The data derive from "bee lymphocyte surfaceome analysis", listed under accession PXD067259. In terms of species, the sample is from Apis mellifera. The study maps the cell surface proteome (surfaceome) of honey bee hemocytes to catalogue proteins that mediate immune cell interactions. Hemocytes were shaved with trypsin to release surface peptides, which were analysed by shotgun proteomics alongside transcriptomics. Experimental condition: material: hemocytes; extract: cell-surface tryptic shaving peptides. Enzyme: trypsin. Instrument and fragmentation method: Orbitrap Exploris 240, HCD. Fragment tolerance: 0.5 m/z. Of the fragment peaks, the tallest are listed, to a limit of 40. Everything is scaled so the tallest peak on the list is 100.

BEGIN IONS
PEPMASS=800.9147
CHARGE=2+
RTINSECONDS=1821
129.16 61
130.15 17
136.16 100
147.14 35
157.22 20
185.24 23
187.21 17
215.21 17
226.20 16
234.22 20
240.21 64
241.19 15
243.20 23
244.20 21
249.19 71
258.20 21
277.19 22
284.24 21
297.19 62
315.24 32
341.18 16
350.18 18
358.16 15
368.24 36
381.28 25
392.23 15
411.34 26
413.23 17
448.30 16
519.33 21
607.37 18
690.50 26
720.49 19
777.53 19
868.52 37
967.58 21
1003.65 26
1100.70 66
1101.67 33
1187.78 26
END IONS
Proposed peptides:
#1 EQGVSPPESPVIFSK, near certain
PTMs: none
Molecular formula: C72H113N17O24
Theoretical neutral mass: 1599.8144 Da
Mass error: +0.3 ppm
Share of listed intensity explained: 44%
Backbone bonds with an ion: 10 of 14
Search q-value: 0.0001
Observed mass: 1599.815 Da
Matched peaks: 147.14 y1, 234.22 y2, 381.28 y3, 690.50 y6, 777.53 y7, 1003.65 y9, 1100.70 y10, 1187.78 y11, 258.20 b2, 315.24 b3, 129.16 y1-H2O, 240.21 b2-H2O, 297.19 b3-H2O, 1101.67 y10+i